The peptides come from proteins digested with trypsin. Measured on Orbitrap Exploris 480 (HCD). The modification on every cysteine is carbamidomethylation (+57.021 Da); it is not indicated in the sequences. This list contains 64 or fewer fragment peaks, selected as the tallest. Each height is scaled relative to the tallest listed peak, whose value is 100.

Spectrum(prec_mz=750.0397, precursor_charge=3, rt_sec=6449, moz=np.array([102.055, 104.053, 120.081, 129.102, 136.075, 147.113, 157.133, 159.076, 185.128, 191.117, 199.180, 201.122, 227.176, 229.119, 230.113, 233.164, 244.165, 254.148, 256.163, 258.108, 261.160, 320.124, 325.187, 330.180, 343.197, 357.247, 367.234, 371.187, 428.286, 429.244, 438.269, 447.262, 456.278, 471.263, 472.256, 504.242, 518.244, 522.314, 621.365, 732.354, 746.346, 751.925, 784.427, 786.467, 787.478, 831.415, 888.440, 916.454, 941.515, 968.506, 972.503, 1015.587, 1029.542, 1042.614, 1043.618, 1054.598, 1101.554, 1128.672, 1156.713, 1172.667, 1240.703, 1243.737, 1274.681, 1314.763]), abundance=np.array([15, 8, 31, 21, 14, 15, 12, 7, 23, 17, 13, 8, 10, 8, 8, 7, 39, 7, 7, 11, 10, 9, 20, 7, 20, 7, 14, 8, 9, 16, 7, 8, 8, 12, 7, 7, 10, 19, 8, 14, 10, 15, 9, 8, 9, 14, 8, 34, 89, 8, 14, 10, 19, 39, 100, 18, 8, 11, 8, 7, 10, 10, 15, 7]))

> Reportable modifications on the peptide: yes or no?
Nope.

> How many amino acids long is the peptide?
It has 21 residues.

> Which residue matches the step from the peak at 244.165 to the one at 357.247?
Spacing 113.082 -> leucine or isoleucine (L/I), residue mass 113.084.

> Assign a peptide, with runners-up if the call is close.
AFGEVVEVASSAESTYTYIPK
Probability: 99%

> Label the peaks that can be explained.
y2 244.165; Imm-F 120.081; y1-H2O 129.102; a2 191.117; y1 147.113; Imm-E 102.055; y8 972.503; Imm-Y 136.075; b7 732.354; b8 831.415; y6 784.427; y5 621.365; y9 1101.554; y3 357.247; b5 504.242
Another precursor seems to contribute: LAASLPDTVVLAISK [z=2] - b2 185.128; b3 256.163; b4 343.197; b5 456.278; y10 1042.614